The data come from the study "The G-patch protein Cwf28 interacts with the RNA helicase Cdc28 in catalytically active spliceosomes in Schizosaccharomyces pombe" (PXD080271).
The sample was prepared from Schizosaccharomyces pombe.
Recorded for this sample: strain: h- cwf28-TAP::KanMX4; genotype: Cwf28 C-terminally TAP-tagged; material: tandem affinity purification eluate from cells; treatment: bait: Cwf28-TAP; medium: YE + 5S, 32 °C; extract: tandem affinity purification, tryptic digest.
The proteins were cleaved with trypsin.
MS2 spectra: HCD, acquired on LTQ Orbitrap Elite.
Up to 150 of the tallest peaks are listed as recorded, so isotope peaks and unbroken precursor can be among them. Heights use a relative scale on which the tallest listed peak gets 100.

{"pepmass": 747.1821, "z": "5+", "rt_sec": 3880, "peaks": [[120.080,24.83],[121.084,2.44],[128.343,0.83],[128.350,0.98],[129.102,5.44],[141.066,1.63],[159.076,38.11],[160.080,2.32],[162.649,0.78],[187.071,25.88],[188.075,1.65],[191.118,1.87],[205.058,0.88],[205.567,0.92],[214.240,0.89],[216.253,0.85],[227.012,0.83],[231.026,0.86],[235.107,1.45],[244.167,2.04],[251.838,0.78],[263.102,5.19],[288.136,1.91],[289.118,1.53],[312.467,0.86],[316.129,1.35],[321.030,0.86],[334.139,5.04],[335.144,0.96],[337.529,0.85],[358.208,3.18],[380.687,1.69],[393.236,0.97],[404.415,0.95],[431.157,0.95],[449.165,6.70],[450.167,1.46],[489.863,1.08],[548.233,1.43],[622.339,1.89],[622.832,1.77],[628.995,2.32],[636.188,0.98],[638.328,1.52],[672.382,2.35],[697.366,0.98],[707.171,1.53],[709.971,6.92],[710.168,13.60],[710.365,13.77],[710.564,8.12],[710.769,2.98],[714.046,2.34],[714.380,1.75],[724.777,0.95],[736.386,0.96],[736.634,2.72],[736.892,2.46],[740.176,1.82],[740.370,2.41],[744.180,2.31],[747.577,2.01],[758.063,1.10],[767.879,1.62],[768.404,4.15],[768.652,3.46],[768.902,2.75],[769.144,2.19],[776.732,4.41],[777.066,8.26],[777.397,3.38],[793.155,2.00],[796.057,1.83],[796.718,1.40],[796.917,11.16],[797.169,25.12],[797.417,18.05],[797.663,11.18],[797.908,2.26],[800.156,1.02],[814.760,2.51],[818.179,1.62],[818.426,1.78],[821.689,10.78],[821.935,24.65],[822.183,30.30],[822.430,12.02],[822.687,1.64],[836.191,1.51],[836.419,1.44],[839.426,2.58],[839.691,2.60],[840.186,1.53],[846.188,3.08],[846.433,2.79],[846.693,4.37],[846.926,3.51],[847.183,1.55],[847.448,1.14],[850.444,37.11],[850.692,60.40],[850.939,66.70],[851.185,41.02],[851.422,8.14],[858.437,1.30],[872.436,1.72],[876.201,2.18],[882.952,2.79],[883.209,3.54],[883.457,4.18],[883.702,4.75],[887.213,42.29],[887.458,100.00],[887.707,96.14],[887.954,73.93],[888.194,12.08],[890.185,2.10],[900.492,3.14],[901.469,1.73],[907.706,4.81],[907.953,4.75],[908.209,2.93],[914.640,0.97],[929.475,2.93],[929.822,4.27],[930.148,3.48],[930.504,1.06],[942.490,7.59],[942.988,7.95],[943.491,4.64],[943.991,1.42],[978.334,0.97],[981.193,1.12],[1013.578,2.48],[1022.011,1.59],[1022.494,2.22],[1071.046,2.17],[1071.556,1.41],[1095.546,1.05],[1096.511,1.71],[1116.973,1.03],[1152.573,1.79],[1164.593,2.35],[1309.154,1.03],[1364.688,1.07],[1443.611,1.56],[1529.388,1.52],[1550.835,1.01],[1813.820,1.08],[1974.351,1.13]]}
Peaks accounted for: 159.076 [a2+], 187.071 [b2+], 120.080 [imm. F], 710.365 [y31^5 2nd isotope], 710.168 [y31^5 isotope], 777.066 [y21+++ isotope], 710.564 [y31^5 3rd isotope], 942.988 [y16++ isotope], 942.490 [y16++], 709.971 [y31^5], 449.165 [b4+], 129.102 [y1-H2O+], 334.139 [b3+], 943.491 [y16++ 2nd isotope], 776.732 [y21+++], 883.457 [y7-NH3+], 777.397 [y21+++ 2nd isotope], 358.208 [y3+], 900.492 [y7+], 929.475 [y25+++], 1013.578 [y8+], 121.084 [imm. F isotope], 672.382 [y5+], 1164.593 [y21++], 714.046 [y19+++], 160.080 [a2+ isotope], 244.167 [y2+], 622.339 [y10++], 714.380 [y19+++ isotope], 188.075 [b2+ isotope], 450.167 [b4+ isotope], 548.233 [b5+], 943.991 [y16++ 3rd isotope], 316.129 [b3-H2O+], 393.236 [y6++], 335.144 [b3+ isotope], 431.157 [b4-H2O+]
Proposed sequence: DAFDVNQRPTFLGMGAKPVDSELTELDIWKNPK 0.90
Modified residues: none | Elemental formula: C167H259N43O52S | Theoretical neutral mass: 3730.8665 Da | Error: +2.0 ppm | Bonds covered: 15 of 32 | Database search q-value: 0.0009 | From protein: Pre-mRNA-splicing factor cwf28 (cwf28, O43031) | Organism: Schizosaccharomyces pombe | Observed mass: 3730.874 Da